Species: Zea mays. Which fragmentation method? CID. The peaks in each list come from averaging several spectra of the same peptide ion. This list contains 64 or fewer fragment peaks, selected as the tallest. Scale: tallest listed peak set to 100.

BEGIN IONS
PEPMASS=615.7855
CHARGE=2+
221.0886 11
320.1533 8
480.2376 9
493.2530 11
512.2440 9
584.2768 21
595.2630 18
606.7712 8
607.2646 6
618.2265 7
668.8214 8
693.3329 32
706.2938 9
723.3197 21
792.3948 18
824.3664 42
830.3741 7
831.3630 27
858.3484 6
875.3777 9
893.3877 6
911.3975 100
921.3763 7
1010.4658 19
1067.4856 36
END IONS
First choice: YGVSTQDDAFK - 99%
PTMs: none; Calculated mass: 1229.5564 Da; Order taken from the database: D8-K11
Ion assignments: 480.2376 y4; 595.2630 y5; 723.3197 y6; 824.3664 y7; 911.3975 y8; 1010.4658 y9; 1067.4856 y10; 221.0886 b2; 320.1533 b3; 706.2938 y6-NH3; 893.3877 y8-H2O; 606.7712 precursor-H2O 2+; 607.2646 precursor-NH3 2+